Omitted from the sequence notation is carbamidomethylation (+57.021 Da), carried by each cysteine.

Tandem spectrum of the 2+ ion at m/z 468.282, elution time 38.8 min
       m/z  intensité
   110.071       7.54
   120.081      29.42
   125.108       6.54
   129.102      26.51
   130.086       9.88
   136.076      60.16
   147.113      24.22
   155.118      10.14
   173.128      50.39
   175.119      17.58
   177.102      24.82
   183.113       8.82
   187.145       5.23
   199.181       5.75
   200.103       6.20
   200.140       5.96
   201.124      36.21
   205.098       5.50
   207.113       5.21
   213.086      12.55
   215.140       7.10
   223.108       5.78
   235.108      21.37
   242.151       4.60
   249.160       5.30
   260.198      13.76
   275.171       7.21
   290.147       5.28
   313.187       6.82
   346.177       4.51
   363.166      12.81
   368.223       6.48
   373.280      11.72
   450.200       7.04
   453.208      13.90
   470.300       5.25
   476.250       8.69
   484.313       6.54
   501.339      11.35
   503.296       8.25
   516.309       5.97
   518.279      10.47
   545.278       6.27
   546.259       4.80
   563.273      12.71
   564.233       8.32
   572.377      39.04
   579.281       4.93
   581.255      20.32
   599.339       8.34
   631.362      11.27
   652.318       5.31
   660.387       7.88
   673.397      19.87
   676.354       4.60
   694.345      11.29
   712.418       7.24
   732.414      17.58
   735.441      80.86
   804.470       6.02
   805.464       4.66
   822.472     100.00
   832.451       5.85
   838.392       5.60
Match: LSYAQLLK (prob. 99%)
Modifications: none; Molecular formula: C44H74N10O12; Monoisotopic mass: 934.5488 Da; Observed mass: 934.549 Da; Residues whose order the peaks leave open: none
Assignments: 129.102 (y1-H2O+) | 130.086 (y1-NH3+) | 136.076 (imm(Y)) | 147.113 (y1+) | 173.128 (a2+) | 183.113 (b2-H2O+) | 200.103 (int(AQ)) | 201.124 (b2+) | 207.113 (int(YA-CO)) | 235.108 (int(YA)) | 242.151 (int(QL)) | 260.198 (y2+) | 313.187 (int(AQL)) | 346.177 (b3-H2O+) | 363.166 (int(YAQ)) | 368.223 (y6++) | 373.280 (y3+) | 450.200 (int(SYAQ)) | 476.250 (int(YAQL)) | 484.313 (y4-NH3+) | 501.339 (y4+) | 545.278 (b5-H2O+) | 546.259 (b5-NH3+) | 572.377 (y5+) | 735.441 (y6+) | 822.472 (y7+)

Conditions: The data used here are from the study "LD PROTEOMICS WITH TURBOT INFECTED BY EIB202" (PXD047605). The sample was obtained from Scophthalmus maximus. Experimental condition: material: liver lipid droplets; time: 48 hours post-injection; treatment: PBS injection (control). The protein sample was treated with trypsin for digestion. Spectra were recorded on Q Exactive HF using HCD fragmentation.